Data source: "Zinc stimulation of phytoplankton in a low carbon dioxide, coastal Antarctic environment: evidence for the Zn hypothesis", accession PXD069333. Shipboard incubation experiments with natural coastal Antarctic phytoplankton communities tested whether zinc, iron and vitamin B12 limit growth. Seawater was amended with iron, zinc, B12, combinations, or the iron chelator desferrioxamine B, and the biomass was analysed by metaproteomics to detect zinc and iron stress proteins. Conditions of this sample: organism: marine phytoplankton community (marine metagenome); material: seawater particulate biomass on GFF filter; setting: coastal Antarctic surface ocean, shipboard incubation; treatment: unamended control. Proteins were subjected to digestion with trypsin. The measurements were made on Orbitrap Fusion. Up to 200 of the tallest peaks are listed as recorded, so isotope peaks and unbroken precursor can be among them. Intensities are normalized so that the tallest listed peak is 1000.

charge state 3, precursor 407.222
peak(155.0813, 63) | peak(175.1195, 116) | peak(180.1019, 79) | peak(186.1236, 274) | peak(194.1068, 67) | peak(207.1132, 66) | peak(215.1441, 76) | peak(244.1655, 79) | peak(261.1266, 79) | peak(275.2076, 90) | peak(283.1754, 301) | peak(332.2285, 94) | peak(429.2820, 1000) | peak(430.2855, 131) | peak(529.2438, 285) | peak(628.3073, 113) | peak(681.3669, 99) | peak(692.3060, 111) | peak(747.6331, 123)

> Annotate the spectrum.
275.2076: y2 | 332.2285: y3 | 429.2820: y4 | 215.1441: y4++ | 261.1266: b2 | 529.2438: b5 | 692.3060: b6 | 628.3073: b6-CH4SO | 155.0813: internal GP | 186.1236: internal GK | 283.1754: internal PGK | 430.2855: y4 isotope

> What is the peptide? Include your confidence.
1. IM(ox)GPNYVPGKK, 0.99

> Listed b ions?
b2, b5 and b6.

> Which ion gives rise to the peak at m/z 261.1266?
The m/z 261.1266 peak is b2, meaning the first 2 residues (IM), charge 1+.

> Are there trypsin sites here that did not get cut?
1 found, after K10.